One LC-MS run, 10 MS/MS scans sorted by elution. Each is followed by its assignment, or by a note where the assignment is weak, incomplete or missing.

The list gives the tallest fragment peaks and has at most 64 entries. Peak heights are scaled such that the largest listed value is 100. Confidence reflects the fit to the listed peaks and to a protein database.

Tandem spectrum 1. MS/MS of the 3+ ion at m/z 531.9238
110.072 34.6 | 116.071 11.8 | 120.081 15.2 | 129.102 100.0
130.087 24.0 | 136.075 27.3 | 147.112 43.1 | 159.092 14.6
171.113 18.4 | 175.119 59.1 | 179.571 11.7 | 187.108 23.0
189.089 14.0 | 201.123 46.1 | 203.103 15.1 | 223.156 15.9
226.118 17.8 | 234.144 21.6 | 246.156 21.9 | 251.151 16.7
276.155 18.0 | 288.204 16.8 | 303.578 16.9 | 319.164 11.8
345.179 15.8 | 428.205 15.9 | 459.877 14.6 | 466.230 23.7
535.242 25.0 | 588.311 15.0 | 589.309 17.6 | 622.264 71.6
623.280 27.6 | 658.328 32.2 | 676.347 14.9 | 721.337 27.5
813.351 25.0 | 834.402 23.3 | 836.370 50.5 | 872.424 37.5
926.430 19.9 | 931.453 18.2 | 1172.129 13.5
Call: WKGQSAVDVSGDESK via the M+1 peak
Certainty: high, 99%
Other candidates: none in contention
Elemental formula: C67H105N19O26 | Protein's organism: Bos taurus
Peak labels: y1-H2O = 129.102, y6 = 622.264, y8 = 836.370, y1 = 147.112, b8 = 872.424, b6 = 658.328, y7 = 721.337, y5 = 535.242, y1-NH3 = 130.087, y2 = 234.144, b8-NH3++ = 428.205, y3-H2O = 345.179, Imm-W = 159.092

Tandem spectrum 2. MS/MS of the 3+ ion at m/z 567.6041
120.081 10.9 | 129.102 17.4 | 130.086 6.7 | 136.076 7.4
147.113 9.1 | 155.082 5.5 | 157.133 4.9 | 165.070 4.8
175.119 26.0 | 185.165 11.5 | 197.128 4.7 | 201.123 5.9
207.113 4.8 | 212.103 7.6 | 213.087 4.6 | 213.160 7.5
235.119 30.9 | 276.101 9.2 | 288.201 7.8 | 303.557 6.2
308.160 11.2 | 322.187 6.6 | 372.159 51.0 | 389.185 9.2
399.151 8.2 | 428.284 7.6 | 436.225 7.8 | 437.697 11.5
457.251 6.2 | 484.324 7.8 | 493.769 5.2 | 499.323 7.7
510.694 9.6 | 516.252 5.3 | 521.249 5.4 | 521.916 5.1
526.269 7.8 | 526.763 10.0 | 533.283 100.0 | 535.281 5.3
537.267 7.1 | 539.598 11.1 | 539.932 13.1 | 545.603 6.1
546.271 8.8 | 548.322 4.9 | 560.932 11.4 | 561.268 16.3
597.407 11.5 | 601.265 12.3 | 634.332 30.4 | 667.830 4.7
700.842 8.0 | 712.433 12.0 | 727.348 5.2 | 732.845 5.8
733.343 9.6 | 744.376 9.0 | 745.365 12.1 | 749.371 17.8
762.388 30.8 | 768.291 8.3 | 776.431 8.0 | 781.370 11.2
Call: HPGEDYSHDLM[+15.9949]LLR via the M+2 peak
Certainty: high, 99%
Other candidates: none in contention
Elemental formula: C73H111N21O24S | Protein's organism: Bos taurus
Peak labels: b2 = 235.119, y1 = 175.119, y13-CH4SO++ = 749.371, precursor-H2O+++ iso1 = 561.268, y6-CH4SO = 712.433, y5-CH4SO = 597.407, precursor-H2O+++ = 560.932, y13++ = 781.370, y12++ iso1 = 733.343, b9-H2O++ = 510.694, b7-H2O = 768.291, int PGED = 399.151, y12-CH4SO++ = 700.842, y6 = 776.431, y2 = 288.201, y4-CH4SO = 484.324, Imm-Y = 136.076, y7++ = 457.251, precursor-CH4SO+++ = 545.603, y12++ = 732.845, y13+++ = 521.249, y4 = 548.322

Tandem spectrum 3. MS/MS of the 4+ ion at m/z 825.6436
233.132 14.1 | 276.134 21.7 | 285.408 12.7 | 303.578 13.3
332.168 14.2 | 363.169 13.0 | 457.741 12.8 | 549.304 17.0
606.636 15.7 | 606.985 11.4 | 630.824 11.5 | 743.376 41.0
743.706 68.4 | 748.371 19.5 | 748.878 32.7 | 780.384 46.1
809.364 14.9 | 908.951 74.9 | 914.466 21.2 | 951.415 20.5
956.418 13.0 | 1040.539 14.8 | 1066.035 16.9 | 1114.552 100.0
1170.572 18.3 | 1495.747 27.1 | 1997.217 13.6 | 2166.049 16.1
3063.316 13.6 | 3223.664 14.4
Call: AQYSM[+15.9949]AGFAQPSNLPSHPVQAADHLDSISSR via the M+1 peak
Certainty: low, 60%
Other candidates: none in contention
Peak labels: y21++ = 1114.552, y17++ = 908.951, y21+++ iso1 = 743.706, y21+++ = 743.376, y14++ iso1 = 748.878, y14 = 1495.747, int AGF = 276.134, y8 = 914.466, y14++ = 748.371, y5 = 549.304, y20++ = 1066.035, b3 = 363.169, y8++ = 457.741

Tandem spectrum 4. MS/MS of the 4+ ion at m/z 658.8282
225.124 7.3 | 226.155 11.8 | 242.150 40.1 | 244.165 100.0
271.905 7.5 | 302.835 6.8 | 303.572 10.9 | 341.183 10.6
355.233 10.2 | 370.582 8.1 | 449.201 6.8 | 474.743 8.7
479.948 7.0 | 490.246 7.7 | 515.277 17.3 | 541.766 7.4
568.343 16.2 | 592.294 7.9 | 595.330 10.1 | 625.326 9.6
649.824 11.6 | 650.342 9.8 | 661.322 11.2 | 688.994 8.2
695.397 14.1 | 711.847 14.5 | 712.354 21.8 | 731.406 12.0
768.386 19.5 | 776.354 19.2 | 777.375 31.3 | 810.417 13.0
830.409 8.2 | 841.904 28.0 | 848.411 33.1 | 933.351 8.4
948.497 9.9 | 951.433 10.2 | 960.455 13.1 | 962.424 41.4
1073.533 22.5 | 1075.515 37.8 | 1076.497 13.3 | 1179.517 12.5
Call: KESAVFDAVM[+15.9949]IC[+71.0371]SGHHVYPNIPK via the M+3 peak
Certainty: fairly high, 90%
Other candidates: none in contention
Elemental formula: C117H181N31O34S2 | Protein's organism: Bos taurus
Peak labels: y2 = 244.165, b8 = 848.411, b7 = 777.375, y14++ = 841.904, y12++ iso1 = 712.354, y13++ = 768.386, b5 = 515.277, y5 = 568.343, y12++ = 711.847, b10-H2O = 1076.497, y6 = 731.406, y2-H2O = 226.155, b8-H2O = 830.409

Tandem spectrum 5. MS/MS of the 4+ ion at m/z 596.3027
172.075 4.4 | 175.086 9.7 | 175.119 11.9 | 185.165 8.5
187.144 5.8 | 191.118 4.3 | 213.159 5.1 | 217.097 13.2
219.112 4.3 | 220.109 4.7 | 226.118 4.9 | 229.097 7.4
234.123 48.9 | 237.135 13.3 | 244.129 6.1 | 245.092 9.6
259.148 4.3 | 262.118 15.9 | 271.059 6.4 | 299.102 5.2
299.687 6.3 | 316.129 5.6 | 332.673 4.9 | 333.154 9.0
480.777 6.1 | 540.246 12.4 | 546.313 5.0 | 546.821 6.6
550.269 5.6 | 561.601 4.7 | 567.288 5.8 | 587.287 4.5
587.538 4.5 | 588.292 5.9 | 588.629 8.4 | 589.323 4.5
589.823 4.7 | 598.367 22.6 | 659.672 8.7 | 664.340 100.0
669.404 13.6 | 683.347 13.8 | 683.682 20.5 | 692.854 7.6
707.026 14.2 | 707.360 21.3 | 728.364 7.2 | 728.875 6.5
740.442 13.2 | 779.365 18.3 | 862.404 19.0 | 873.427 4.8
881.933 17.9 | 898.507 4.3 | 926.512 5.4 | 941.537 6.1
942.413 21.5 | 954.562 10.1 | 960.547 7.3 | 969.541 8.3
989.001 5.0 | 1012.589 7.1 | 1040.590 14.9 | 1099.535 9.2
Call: NFAATIPRPFSVHYDPYTQR via the M+2 peak
Certainty: high, 99%
Other candidates: none in contention
Elemental formula: C110H158N30O30 | Protein's organism: Bos taurus
Peak labels: y5 = 664.340, a2 = 234.123, y18+++ iso1 = 707.360, y17+++ iso1 = 683.682, y6 = 779.365, y14++ = 881.933, b2 = 262.118, y18+++ = 707.026, y17+++ = 683.347, int VH = 237.135, y8++ = 540.246, y1 = 175.119, b2-NH3 = 245.092, b3 = 333.154, y14+++ iso1 = 588.629, int AAT = 244.129, y14+++ = 588.292, y4 = 567.288, b3-NH3 = 316.129, y5++ = 332.673, int AAT-H2O = 226.118, y14-NH3++ = 873.427, int FA = 219.112, int FA-CO = 191.118

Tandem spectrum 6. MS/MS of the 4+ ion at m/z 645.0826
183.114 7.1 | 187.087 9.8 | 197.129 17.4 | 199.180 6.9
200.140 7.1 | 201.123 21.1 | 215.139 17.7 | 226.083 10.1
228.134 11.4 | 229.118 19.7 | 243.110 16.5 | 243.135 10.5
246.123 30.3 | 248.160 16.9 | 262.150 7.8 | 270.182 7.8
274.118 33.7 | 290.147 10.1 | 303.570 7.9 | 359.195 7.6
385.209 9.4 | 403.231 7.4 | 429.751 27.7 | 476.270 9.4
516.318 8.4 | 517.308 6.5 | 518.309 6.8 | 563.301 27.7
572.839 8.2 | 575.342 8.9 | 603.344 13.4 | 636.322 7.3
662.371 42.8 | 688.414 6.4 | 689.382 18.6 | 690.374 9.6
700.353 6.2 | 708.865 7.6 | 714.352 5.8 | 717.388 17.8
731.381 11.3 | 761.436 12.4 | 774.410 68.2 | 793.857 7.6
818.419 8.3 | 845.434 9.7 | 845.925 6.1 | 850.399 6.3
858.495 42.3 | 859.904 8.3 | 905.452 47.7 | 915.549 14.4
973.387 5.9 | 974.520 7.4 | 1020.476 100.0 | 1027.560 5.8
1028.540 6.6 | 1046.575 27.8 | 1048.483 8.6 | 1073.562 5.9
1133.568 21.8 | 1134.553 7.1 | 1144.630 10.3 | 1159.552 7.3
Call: SWASLFHDSKPSSSSLPVVSVETK via the M+2 peak
Certainty: fairly high, 90%
Other candidates: none in contention
Elemental formula: C115H179N29O38 | Protein's organism: Bos taurus
Peak labels: y6 = 662.371, y8 = 858.495, b2 = 274.118, a2 = 246.123, y8++ = 429.751, y5 = 563.301, y2 = 248.160, y7 = 761.436, int SSLP = 385.209, y4 = 476.270, b15-H2O++ = 793.857, y3-H2O = 359.195, b10 = 1159.552, b16-H2O++ = 850.399

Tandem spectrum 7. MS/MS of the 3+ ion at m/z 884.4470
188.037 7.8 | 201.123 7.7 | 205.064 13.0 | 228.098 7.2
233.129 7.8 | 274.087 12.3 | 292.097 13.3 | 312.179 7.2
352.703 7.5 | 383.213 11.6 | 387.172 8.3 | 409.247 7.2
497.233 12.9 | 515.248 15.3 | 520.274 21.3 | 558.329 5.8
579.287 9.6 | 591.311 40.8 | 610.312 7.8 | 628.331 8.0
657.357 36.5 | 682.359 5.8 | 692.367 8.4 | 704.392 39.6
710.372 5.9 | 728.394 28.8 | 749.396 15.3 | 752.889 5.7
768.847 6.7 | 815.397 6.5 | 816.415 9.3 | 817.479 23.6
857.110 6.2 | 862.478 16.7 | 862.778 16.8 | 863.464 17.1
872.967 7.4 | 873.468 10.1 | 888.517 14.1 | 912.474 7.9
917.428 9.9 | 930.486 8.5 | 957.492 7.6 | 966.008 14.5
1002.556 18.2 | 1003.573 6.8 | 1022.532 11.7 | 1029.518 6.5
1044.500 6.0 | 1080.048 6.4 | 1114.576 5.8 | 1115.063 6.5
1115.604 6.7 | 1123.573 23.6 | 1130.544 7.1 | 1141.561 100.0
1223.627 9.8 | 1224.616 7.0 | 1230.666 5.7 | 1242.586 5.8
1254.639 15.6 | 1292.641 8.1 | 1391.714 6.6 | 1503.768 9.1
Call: GM[+15.9949]SISDLADKLSADDLNALIAHAHR via the M+1 peak
Certainty: high, 99%
Other candidates: none in contention
Elemental formula: C111H184N34O39S | Protein's organism: Bos taurus
Peak labels: y5 = 591.311, y6 = 704.392, y7 = 817.479, y21++ = 1123.573, y4 = 520.274, y9 = 1002.556, precursor-CH4SO+++ = 862.778, y18++ = 966.008, y8 = 888.517, b3 = 292.097, b2 = 205.064, b3-H2O = 274.087, y19++ = 1022.532, y3 = 383.213, y16++ iso1 = 873.468, b18++ = 917.428, y23++ = 1223.627, y14 = 1503.768, y17++ = 930.486, b4-H2O = 387.172, int SI = 201.123, y18-NH3++ = 957.492, y6++ = 352.703, y16++ = 872.967, b3-CH4SO = 228.098, y7++ = 409.247, y2 = 312.179, b11-NH3 = 1130.544, y21-NH3++ = 1115.063, y20++ = 1080.048, y10++ = 558.329, y21-H2O++ = 1114.576, y11 = 1230.666

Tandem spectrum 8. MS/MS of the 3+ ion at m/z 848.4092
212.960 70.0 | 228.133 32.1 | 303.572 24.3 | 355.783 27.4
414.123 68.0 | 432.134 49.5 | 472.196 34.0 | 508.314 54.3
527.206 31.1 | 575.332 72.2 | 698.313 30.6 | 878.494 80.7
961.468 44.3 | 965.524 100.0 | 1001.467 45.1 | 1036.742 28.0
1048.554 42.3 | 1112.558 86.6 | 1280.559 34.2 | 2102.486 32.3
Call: DDNSIAVSLEASDIM[+15.9949]SPSSVYVVK via the M+1 peak
Certainty: low, 60%
Other candidates: none in contention
Peak labels: y9 = 965.524, y10 = 1112.558, y8 = 878.494, b4-H2O = 414.123, y4 = 508.314, b4 = 432.134, b5-H2O = 527.206

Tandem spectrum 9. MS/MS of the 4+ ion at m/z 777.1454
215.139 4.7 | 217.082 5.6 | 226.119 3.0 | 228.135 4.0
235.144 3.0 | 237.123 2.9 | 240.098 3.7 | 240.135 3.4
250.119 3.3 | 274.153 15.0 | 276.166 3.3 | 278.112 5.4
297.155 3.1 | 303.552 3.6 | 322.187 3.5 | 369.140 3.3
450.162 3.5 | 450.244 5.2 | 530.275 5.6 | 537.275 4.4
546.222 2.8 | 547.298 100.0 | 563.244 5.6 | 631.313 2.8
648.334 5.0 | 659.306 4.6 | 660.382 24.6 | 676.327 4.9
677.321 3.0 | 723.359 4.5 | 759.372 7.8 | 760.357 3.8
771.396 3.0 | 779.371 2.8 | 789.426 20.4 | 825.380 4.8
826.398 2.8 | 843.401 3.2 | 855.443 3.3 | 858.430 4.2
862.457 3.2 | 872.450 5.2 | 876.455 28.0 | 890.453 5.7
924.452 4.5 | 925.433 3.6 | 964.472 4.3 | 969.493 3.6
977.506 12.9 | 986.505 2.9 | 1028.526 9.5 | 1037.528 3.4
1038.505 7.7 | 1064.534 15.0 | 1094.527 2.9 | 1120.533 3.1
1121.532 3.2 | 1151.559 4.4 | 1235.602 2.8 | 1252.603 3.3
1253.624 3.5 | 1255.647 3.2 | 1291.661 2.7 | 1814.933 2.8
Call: LGYNDITIFEKQEYVGGISTSEIPQFR via the M+1 peak
Certainty: low, 50%
Other candidates: LGYNDITIFEKQEYVGGLSTSEIPQFR via the M+1 peak (low, 50%)
Peak labels (top candidate): y4 = 547.298, y7 = 876.455, y5 = 660.382, y6 = 789.426, y9 = 1064.534, y4++ = 274.153, y8 = 977.506, b7-H2O = 759.372, b8 = 890.453, y4-NH3 = 530.275, int SE = 217.082, b5 = 563.244, int YN = 278.112, y3 = 450.244, b8-H2O = 872.450, a6 = 648.334, b6 = 676.327, int IT = 215.139, b6-NH3 = 659.306, b17++ = 964.472, int GGI = 228.135, b7-NH3 = 760.357, y2 = 322.187, int GYND = 450.162, b9 = 1037.528, int YN-CO = 250.119, int PQ = 226.119, b5-NH3 = 546.222, y12 = 1291.661

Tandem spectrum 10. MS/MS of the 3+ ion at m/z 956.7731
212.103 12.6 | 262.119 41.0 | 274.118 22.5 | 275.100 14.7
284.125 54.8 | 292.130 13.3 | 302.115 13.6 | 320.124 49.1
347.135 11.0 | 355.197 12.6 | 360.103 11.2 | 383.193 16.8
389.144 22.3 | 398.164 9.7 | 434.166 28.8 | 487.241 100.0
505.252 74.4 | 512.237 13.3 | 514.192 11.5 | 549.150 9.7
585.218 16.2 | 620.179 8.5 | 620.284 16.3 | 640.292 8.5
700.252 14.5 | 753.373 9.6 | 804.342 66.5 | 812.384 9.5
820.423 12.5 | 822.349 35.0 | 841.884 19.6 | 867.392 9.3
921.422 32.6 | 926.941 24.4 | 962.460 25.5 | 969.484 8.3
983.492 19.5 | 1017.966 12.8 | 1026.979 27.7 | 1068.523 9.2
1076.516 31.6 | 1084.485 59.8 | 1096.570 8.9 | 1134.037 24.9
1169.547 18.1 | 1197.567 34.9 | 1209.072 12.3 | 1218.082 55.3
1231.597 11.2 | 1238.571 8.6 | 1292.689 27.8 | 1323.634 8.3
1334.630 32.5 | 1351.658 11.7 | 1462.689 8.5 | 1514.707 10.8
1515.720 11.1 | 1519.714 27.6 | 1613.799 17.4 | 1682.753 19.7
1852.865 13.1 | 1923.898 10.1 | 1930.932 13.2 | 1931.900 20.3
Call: DGFNPADVEAGLYGQHLYVW[+31.9898]DWQR
Certainty: low, 45%
Other candidates: DGFNPADVEAGLYGQHLYVWDW[+31.9898]QR (low, 45%)
Protein's organism: Bos taurus
Peak labels (top candidate): y5-H2O = 804.342, y7 = 1084.485, y20++ = 1218.082, int PAD = 284.125, b3 = 320.124, int FN = 262.119, y5 = 822.349, y8 = 1197.567, y6 = 921.422, y9 = 1334.630, y17++ = 1076.516, b4 = 434.166, y16++ = 1026.979, y11 = 1519.714, y15++ = 962.460, y18++ = 1134.037, y14++ = 926.941, y12 = 1682.753, y12++ = 841.884, y19++ = 1169.547, int PADV = 383.193, b7-NH3 = 700.252, b3-H2O = 302.115, int PADVE = 512.237, a3 = 292.130, y14 = 1852.865, y16-H2O++ = 1017.966, int NP = 212.103, y20-H2O++ = 1209.072, b5-NH3 = 514.192, y15 = 1923.898, int NPAD = 398.164, y10 = 1462.689

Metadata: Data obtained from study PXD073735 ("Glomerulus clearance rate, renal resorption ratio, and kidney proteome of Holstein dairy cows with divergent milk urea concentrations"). Organism: Bos taurus. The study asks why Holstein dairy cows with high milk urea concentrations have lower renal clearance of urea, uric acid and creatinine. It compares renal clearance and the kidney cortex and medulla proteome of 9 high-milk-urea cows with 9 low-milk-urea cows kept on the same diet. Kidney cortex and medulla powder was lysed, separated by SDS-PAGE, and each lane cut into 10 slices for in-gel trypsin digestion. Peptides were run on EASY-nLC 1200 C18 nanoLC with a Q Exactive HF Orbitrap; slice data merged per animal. Sample details: strain: German Holstein; material: kidney cortex and medulla; medium: total mixed ration, 15% crude protein. Enzyme used for proteolysis: trypsin. Instrument used: Q Exactive HF.